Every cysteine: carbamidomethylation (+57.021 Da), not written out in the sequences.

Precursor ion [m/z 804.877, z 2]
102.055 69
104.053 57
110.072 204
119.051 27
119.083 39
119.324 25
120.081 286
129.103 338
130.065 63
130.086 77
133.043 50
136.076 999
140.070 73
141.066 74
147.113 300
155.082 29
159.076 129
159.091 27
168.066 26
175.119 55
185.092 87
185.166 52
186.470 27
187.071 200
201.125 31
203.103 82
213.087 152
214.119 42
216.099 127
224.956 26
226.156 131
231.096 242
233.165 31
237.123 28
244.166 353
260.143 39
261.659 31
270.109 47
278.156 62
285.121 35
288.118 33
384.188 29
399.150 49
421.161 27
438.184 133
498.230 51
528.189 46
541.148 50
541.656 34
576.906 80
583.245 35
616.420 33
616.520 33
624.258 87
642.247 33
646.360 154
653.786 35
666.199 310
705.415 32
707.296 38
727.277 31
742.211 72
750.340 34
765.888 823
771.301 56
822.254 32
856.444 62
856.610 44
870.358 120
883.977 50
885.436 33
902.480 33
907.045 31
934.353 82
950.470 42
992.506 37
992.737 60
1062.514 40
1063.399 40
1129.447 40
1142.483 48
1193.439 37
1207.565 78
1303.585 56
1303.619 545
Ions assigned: {"Imm-M": 104.053, "Imm-F": 120.081, "y1-18": 129.103, "y1-17": 130.086, "Imm-C(cam)": 133.043, "b2-18": 141.066, "y1": 147.113, "b2": 159.076, "y6": 646.360, "y9": 902.480, "y10": 1062.514, "y13": 1303.619}
Proposed sequence: GTFPGSCAGQPAMSIK, 0.90
PTMs: only the fixed ones | Theoretical neutral mass: 1607.7436 Da | Intensity explained: 24% | Cleavages seen: 6 of 15 | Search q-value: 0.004 | From protein: Right handed beta helix domain-containing protein (Tb04.2L9.1180, Q581R3) | Residues: 366-381 | Observed mass: 1607.739 Da | Order taken from the database: G1-T2, P4-S6, A8-Q10, P11-I15

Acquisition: Taxonomy: Trypanosoma brucei. Experimental condition: material: cells; time: bloodstream form. Protein cleavage by trypsin. The spectra were recorded on Q Exactive. Note that fragments of known charge are reported as if singly charged.